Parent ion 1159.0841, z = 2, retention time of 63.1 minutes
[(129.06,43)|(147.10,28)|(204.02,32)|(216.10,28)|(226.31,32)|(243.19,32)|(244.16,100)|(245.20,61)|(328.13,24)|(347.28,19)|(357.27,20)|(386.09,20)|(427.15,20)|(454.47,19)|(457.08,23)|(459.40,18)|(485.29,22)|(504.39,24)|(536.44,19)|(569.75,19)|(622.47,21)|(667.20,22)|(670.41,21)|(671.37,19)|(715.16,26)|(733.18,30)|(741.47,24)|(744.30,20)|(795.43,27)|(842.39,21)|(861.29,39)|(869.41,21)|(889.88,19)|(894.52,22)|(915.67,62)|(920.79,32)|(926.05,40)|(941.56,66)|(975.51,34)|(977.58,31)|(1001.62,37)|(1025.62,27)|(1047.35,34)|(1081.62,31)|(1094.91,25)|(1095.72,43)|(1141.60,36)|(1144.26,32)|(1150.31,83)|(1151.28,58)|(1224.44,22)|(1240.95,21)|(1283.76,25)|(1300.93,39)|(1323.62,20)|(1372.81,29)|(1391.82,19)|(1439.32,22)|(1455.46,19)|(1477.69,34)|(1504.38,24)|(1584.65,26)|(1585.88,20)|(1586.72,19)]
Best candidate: QSTWETPDDLKTPTEQLLSK (90%)
Molecular formula: C101H161N25O37; Mass error: +2.2 ppm; Explained intensity: 23%; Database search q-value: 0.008; Precursor neutral mass: 2316.154 Da; Residues the ladder does not order: T3-T6, D9-T12, P13-L17, L18-S19
Annotated peaks: 129.06 = y1-18, 147.10 = y1, 216.10 = b2, 347.28 = y3, 485.29 = b4-18, 715.16 = b6-18, 733.18 = b6, 744.30 = y13^2, 915.67 = y8, 1094.91 = y19^2, 1150.31 = parent-18^2, 1372.81 = y12, 1584.65 = y14

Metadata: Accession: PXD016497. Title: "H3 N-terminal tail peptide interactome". Organism: Xenopus laevis. Recorded for this sample: material: egg extract; extract: biotinylated H3.3 N-terminal tail peptide pull-down, streptavidin beads. The enzyme used for digestion was trypsin. Fragmentation was carried out by HCD, with Orbitrap Fusion as the instrument. Fragment masses are of low resolution, good to about 0.5 m/z.